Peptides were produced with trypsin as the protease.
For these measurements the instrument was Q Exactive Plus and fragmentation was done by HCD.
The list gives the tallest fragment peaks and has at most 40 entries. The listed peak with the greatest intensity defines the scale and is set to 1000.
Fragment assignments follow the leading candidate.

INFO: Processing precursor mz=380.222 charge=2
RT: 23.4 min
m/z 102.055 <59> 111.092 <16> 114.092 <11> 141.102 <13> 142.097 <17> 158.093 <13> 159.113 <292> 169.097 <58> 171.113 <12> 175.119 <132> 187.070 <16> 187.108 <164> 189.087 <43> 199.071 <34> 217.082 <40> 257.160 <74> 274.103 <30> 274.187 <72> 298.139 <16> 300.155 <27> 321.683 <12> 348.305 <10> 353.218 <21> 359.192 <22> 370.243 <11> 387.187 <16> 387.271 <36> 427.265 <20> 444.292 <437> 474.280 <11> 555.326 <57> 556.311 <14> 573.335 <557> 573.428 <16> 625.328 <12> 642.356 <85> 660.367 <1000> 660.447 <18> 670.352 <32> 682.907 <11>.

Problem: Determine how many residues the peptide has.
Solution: Number of residues: 7.

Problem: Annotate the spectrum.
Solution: 175.119 [y1 +R], 274.187 [y2 +V], 387.271 [y3 +I], 444.292 [y4 +G], 573.335 [y5 +E], 660.367 [y6 +S], 187.108 [b2 +VS], 158.093 [y1-NH3], 257.160 [y2-NH3], 370.243 [y3-NH3], 427.265 [y4-NH3], 555.326 [y5-H2O], 556.311 [y5-NH3], 642.356 [y6-H2O], 321.683 [y6-H2O++], 169.097 [b2-H2O], 298.139 [b3-H2O], 159.113 [a2], 171.113 [int. GI], 187.070 [int. EG], 189.087 [int. SE-CO], 199.071 [int. SE-H2O], 217.082 [int. SE], 274.103 [int. SEG], 300.155 [int. EGI], 387.187 [int. SEGI], 102.055 [E immonium]

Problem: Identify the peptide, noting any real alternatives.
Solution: VSEGIVR [very strong]

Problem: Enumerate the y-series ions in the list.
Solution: y1, y2, y3, y4, y5 and y6.

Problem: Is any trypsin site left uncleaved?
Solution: Missed cleavages: none.

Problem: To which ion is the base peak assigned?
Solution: At m/z 660.367 the ion is y6, which denotes the last 6 residues (SEGIVR), charge 1+.

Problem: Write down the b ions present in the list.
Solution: b2.